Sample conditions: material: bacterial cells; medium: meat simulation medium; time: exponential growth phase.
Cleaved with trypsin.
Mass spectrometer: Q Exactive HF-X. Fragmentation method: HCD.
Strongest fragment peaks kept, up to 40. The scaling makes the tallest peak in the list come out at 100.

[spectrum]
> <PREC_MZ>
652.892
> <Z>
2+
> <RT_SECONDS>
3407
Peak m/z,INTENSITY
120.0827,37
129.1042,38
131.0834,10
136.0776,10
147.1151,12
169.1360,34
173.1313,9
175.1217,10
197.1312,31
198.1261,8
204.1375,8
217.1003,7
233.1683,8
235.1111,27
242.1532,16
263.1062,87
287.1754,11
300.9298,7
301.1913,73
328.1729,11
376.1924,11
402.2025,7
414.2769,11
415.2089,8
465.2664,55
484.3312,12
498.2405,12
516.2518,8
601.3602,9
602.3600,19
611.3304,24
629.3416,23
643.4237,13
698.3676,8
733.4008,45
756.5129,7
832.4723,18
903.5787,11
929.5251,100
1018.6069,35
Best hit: TK(cam)DFIAALAGLK
Confidence: 40%
Close rivals: (cam)-TKDFIAALAGLK (30%)
Precursor neutral mass: 1303.769 Da
Peak labels (top candidate):
147.12 → y1
643.42 → y7
756.51 → y8
903.58 → y9
1018.61 → y10
287.18 → b2
402.20 → b3
733.40 → b6
129.10 → y1-H2O
242.15 → internal LAG
376.19 → internal DFI
120.08 → imm. F